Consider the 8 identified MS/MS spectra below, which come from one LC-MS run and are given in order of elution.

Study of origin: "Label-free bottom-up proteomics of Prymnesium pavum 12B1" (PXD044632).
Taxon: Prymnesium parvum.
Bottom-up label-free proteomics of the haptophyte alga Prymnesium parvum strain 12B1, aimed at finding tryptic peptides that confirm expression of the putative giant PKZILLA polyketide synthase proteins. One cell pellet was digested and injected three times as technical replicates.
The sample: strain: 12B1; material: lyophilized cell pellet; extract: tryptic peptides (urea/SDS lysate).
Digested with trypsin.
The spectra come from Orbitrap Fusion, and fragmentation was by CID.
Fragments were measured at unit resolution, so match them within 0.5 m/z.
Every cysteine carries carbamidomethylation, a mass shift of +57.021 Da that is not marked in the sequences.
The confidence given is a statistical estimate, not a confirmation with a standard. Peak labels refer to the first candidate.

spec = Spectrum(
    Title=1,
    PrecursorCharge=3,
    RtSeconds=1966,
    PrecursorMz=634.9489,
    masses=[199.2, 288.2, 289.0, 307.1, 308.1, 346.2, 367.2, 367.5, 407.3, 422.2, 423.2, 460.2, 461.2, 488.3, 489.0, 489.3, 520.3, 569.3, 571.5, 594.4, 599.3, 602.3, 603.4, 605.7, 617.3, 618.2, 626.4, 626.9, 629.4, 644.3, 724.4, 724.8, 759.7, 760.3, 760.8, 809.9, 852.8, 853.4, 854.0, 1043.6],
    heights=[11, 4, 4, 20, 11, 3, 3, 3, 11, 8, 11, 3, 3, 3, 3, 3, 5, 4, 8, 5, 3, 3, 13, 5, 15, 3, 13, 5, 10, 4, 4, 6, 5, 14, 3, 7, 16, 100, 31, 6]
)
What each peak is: 594.4 -> y5, 644.3 -> y13^2+, 724.4 -> y14^2+, 760.3 -> y15^2+, 852.8 -> y17^2+, 199.2 -> b2, 605.7 -> b13^2+, 367.2 -> b4-H2O
Putative IDs:
  VVSVACGANHSGAVCDDGK, fairly high
Elemental formula: C75H123N25O29S2
Monoisotopic mass: 1901.8360 Da
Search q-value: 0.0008
Precursor neutral mass: 1901.825 Da
Residues the ladder does not order: S3-V4, G7-A13, C15-K19

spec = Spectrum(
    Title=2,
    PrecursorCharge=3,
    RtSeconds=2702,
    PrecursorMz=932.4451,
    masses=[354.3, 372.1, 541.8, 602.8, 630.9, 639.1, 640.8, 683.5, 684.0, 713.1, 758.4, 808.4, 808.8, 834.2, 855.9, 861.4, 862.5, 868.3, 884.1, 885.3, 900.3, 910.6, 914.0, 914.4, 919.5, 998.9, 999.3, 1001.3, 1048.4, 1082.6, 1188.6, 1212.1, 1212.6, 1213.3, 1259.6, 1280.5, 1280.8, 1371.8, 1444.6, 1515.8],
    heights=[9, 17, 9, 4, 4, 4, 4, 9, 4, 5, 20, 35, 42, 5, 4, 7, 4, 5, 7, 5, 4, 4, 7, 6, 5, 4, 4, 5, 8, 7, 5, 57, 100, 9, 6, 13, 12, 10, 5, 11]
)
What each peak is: 683.5 -> y7, 1082.6 -> y11, 541.8 -> y11^2+, 1280.5 -> y13, 919.5 -> b9, 1188.6 -> b12, 1259.6 -> b13, 1444.6 -> b15, 1515.8 -> b16, 758.4 -> b16^2+
Putative IDs:
  SSYSAASHQTPAAGQAPTPSSQPTAPAAR, fairly high
Elemental formula: C117H183N37O43
Monoisotopic mass: 2794.3270 Da
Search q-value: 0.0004
Precursor neutral mass: 2794.313 Da
Residues the ladder does not order: S1-Q9, T10-A12, G14-Q15, P17-T18, P19-Q22, P23-R29

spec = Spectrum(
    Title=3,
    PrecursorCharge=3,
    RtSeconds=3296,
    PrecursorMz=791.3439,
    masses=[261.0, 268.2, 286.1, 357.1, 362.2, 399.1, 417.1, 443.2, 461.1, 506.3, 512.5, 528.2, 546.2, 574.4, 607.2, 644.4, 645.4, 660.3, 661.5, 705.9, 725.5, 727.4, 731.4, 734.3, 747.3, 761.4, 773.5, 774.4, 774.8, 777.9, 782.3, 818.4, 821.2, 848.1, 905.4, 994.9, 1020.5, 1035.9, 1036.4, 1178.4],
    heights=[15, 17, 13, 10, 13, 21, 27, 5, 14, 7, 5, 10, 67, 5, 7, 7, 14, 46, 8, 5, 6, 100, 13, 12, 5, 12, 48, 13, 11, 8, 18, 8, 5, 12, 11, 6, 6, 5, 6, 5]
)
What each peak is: 660.3 -> y6, 731.4 -> y7, 818.4 -> y8, 905.4 -> y9, 1020.5 -> y10, 1178.4 -> y12, 1036.4 -> y20^2+, 399.1 -> b3, 734.3 -> b13^2+, 777.9 -> b14^2+, 821.2 -> b15^2+, 546.2 -> y5-NH3, 645.4 -> y13-H2O^2+, 725.5 -> b13-H2O^2+, 848.1 -> b16-H2O^2+
Putative IDs:
  [Acetyl]-MKPAEHSLEEGTDSSAPSDEGR, fairly high
Elemental formula: C95H150N28O41S
Monoisotopic mass: 2371.0234 Da
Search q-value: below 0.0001
Precursor neutral mass: 2371.010 Da
Residues the ladder does not order: M1-K2, A4-E10, G11-T12, P17-R22

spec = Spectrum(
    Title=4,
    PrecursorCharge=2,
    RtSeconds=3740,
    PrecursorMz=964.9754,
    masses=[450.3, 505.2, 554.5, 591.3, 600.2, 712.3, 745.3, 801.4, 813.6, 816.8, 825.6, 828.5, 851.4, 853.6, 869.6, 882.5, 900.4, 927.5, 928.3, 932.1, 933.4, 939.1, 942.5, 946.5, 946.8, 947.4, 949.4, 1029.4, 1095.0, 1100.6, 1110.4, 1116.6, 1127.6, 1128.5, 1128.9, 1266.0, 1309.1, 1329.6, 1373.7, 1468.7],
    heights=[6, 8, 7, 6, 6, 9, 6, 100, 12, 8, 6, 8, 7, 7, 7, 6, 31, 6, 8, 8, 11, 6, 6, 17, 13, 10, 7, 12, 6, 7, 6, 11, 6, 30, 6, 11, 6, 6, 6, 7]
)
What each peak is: 801.4 -> y7, 1116.6 -> y10, 712.3 -> b7, 1128.5 -> b11, 1110.4 -> b11-H2O, 1100.6 -> a11, 900.4 -> y8 or b9, 1029.4 -> y9 or b10
Putative IDs:
  ALQEAAQTSEVPSDEVVR, fairly high
Elemental formula: C80H133N23O32
Monoisotopic mass: 1927.9487 Da
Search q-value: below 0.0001
Precursor neutral mass: 1927.936 Da
Residues the ladder does not order: A1-Q7, S9-V11, P12-R18

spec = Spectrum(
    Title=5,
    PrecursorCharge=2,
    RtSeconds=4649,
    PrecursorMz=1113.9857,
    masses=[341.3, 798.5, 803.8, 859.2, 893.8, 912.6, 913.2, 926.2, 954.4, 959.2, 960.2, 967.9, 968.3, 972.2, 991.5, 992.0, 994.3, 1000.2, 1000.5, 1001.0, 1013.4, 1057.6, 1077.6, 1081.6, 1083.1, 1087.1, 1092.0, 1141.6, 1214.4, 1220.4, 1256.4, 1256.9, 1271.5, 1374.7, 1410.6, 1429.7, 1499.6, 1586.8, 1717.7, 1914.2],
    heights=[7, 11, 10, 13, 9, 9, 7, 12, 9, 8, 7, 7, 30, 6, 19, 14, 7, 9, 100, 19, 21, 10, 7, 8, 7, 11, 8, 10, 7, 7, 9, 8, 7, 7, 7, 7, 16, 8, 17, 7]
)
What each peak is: 798.5 -> y6, 912.6 -> y7, 1013.4 -> y8, 1141.6 -> y9, 1256.4 -> y10, 1499.6 -> y12, 1586.8 -> y13, 1717.7 -> y14, 859.2 -> y14^2+, 1000.5 -> y17^2+, 1057.6 -> y18^2+, 1214.4 -> b11, 1429.7 -> b13, 991.5 -> y17-H2O^2+, 954.4 -> b9-NH3
Putative IDs:
  INPGQMSNEDQTNFDTLM[Oxidation]R, high
Elemental formula: C90H143N27O35S2
Monoisotopic mass: 2225.9681 Da
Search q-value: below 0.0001
Precursor neutral mass: 2225.957 Da
Residues the ladder does not order: P3-Q5, N8-E9, F14-R19

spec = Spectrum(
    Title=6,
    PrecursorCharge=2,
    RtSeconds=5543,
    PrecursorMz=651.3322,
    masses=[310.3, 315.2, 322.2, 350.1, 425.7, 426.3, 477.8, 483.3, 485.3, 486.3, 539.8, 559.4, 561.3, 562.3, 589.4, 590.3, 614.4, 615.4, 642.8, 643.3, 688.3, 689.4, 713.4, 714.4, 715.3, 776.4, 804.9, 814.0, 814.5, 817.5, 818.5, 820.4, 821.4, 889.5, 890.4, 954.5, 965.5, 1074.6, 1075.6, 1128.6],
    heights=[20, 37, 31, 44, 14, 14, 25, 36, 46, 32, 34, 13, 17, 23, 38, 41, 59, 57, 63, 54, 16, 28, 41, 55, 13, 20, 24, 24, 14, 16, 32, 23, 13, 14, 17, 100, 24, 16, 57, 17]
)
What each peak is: 322.2 -> y2, 485.3 -> y3, 614.4 -> y4, 713.4 -> y5, 425.7 -> y6^2+, 589.4 -> b6, 688.3 -> b7, 817.5 -> b8, 889.5 -> y7-H2O, 890.4 -> y7-NH3, 310.3 -> a3, 561.3 -> a6
Putative IDs:
  [Gln->pyro-Glu]-QLLGGHVEYFR, high
Elemental formula: C61H88N16O16
Monoisotopic mass: 1300.6564 Da
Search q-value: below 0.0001
Precursor neutral mass: 1300.650 Da
Residues the ladder does not order: Q1-G5, F10-R11

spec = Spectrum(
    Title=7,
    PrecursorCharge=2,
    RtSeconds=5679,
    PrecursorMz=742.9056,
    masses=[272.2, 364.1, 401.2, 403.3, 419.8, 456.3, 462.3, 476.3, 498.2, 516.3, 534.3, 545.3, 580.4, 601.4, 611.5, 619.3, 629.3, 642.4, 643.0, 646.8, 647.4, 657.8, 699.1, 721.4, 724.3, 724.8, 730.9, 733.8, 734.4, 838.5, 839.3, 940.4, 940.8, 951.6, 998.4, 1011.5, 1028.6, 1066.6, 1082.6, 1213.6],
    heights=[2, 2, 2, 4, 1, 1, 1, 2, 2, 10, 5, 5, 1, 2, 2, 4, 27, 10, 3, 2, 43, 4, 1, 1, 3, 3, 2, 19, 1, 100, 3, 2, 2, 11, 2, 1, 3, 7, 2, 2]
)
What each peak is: 403.3 -> y4, 545.3 -> y6, 838.5 -> y9, 951.6 -> y10, 1066.6 -> y11, 657.8 -> y13^2+, 534.3 -> b5, 647.4 -> b6, 1082.6 -> b11, 456.3 -> y5-H2O, 401.2 -> b4-H2O, 516.3 -> b5-H2O, 629.3 -> b6-H2O, 619.3 -> a6, 733.8 -> prec-H2O^2+
Putative IDs:
  GLTFDLPPVAANAAK, high
Elemental formula: C68H109N17O20
Monoisotopic mass: 1483.8035 Da
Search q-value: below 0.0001
Precursor neutral mass: 1483.797 Da
Residues the ladder does not order: G1-L2, T3-F4, P7-V9, N12-K15

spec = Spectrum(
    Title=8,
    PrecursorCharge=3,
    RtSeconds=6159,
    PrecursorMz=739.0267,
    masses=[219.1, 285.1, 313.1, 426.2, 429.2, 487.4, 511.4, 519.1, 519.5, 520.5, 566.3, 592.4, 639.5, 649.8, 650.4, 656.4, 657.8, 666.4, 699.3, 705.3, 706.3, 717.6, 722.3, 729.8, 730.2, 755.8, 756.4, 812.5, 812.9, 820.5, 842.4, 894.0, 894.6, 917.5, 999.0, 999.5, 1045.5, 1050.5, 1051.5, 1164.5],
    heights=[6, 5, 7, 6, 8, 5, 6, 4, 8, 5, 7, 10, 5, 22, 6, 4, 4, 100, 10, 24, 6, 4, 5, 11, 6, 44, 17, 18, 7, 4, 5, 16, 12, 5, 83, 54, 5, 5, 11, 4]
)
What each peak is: 649.8 -> y11^2+, 755.8 -> y13^2+, 812.5 -> y14^2+, 894.0 -> y15^2+, 999.0 -> y17^2+, 666.4 -> y17^3+, 219.1 -> b2, 429.2 -> b4, 592.4 -> b5, 705.3 -> b6, 917.5 -> b8, 729.8 -> b13^2+, 706.3 -> b6 isotope
Putative IDs:
  M[Oxidation]APIYLPDPSWGNHANIFR, fairly high
Elemental formula: C102H147N27O27S
Monoisotopic mass: 2214.0680 Da
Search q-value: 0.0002
Precursor neutral mass: 2214.058 Da
Residues the ladder does not order: M1-A2, P3-I4, P7-D8, P9-N13, H14-R19